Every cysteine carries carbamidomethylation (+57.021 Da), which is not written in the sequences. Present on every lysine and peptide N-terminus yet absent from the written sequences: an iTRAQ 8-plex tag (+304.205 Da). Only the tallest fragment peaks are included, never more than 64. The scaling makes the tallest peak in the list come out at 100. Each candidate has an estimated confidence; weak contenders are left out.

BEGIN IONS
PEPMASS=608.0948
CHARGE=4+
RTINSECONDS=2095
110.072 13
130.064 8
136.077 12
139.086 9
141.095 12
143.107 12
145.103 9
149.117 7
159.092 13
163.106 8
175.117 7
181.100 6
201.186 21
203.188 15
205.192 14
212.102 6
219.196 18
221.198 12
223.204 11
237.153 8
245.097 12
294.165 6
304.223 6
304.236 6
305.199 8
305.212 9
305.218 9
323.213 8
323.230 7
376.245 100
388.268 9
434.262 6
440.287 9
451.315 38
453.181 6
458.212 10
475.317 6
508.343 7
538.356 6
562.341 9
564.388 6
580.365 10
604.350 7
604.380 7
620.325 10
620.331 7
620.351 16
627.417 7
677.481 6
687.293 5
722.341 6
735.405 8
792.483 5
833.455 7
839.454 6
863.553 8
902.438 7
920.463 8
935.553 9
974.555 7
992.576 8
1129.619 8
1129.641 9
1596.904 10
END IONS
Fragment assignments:
immonium H 110.072
whole tag 305.212
b1 376.245
y1 451.315
y2 564.388
b3 620.331
y3 677.481
b5 833.455
y5 863.553
y6-H2O 974.555
y6 992.576
y7 1129.641
y12 1596.904
First choice: APM[Oxidation]VNPTLGVHEADLLK
Est. probability: 0.99
PTMs: oxidation on M3
Theoretical neutral mass: 2428.3609 Da
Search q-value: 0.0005
Protein: proton-translocating NAD(P)(+) transhydrogenase (NNT, A0ABI7ZK95)
Protein positions: 132-148
Taxon: Felis catus

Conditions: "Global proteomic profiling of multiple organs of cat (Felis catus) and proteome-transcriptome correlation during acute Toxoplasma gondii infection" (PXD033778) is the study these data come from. The specimen is from Felis catus. Sample details: time: 7 days post-infection. Protease for the digest: trypsin. Tandem mass spectra were obtained on TripleTOF 5600.